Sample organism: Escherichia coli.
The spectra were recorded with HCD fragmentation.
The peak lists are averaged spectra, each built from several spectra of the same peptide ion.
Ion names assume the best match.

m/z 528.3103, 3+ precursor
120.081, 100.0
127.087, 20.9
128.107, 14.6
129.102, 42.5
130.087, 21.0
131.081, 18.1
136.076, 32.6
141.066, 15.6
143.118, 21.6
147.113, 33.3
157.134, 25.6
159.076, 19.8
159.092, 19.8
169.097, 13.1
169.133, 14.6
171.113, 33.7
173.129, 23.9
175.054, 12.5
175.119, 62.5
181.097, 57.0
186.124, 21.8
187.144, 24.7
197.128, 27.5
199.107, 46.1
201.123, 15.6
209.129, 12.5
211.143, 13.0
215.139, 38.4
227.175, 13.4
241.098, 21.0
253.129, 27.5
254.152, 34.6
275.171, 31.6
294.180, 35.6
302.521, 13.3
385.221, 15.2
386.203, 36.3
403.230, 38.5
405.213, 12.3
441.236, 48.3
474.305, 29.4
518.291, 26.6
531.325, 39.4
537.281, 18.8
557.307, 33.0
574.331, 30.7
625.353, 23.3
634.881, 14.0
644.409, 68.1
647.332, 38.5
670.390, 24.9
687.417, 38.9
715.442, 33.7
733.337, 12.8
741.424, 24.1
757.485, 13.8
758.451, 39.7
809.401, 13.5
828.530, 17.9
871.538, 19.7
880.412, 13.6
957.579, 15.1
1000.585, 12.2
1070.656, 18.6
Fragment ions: y1 at 147.113; y3 at 275.171; y4 at 403.230; y5 at 574.331; y6 at 687.417; y7 at 758.451; y8 at 871.538; y9 at 1000.585; b2 at 159.076; y1-H2O at 129.102; y1-NH3 at 130.087; y2-NH3 at 201.123; y4-H2O at 385.221; y4-NH3 at 386.203; y5-NH3 at 557.307; y6-NH3 at 670.390; y7-NH3 at 741.424; b2-H2O at 141.066; b3-H2O at 254.152; a2 at 131.081; PTIE internal at 441.236; PTIELA internal at 625.353
Candidate: ASLPTIELALK[Carbamyl]QGAK
How sure: 0.99
Mods: carbamylation on K11
Elemental formula: C70H123N19O22
Calculated monoisotopic mass: 1581.9090 Da
Matched intensity: 35%
Backbone bonds with an ion: 9 of 14
From protein: Phosphoglycerate kinase (pgk, P0A799)
Residues: 39-53
Taxon: Escherichia coli